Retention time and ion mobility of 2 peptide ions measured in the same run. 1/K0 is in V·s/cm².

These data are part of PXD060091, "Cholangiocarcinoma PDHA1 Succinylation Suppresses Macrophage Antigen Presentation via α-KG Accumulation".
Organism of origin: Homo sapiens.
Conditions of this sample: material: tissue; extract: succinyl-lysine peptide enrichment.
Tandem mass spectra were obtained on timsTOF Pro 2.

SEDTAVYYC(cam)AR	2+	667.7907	18.1	0.959
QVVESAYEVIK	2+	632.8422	30.6	0.979